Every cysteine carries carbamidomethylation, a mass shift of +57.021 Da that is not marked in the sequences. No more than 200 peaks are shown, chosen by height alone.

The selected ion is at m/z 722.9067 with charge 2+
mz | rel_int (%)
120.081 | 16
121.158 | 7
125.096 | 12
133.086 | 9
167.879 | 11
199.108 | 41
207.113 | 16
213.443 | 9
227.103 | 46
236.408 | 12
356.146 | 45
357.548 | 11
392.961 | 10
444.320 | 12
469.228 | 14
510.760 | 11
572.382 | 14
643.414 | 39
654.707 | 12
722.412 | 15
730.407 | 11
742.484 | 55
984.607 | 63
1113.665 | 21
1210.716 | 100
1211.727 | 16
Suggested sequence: FSPEELVAQLLAK
Probability correct: 99%
PTMs: none | Error: +1.0 ppm | Bonds covered: 7 of 12 | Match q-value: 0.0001 | From protein: Hypoxia up-regulated protein 1 (LOC113508064, A0A7E5X2D5) | Taxon: Trichoplusia ni | Precursor neutral mass: 1443.799 Da
Assigned peaks:
120.08  imm. F
199.11  internal-PE-CO
207.11  a2
227.10  internal-PE
356.15  internal-PEE
444.32  y4
469.23  internal-PEEL
572.38  y5
643.41  y6
742.48  y7
984.61  y9
1113.67  y10
1210.72  y11
1211.73  y11 M+1

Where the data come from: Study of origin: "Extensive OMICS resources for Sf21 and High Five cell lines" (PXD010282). Organisms in this study: Spodoptera frugiperda and Trichoplusia ni. Sample details: strain: High Five; material: cells; extract: tryptic peptides, high pH reversed-phase prefractionated; method: MaxQuant Andromeda peak list, HCD FTMS. Peptides were produced with trypsin as the protease. Processing: isotope clusters collapsed and converted to charge 1; other peaks left as measured.